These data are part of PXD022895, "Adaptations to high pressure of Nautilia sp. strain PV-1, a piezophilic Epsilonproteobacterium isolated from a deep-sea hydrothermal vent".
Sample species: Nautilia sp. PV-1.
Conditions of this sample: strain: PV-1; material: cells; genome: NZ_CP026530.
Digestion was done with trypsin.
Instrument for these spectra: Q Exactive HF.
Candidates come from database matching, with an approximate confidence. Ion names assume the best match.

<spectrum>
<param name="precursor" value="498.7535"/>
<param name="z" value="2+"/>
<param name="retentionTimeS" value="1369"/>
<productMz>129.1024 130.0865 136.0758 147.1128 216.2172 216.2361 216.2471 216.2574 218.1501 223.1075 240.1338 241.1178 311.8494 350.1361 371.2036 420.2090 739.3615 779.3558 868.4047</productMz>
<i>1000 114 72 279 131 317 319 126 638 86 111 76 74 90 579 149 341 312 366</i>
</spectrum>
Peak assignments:
129.1024	y1-H2O
218.1501	y2
868.4047	y8
739.3615	y7
779.3558	b7
147.1128	y1
420.2090	y4
130.0865	y1-NH3
240.1338	b2-H2O
350.1361	internal-EGY
241.1178	b2-NH3
136.0758	imm. Y
Interpretation: KEGYVSDAK (confidence 99%)
PTMs: none
Elemental formula: C43H69N11O16
Theoretical neutral mass: 995.4924 Da
Intensity explained: 68%
Bonds covered: 5 of 8
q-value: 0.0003
Protein: DJ-1 (NAMH_0568, B9L8M6)
Location: 131-139
Order taken from the database: G3-V5, S6-D7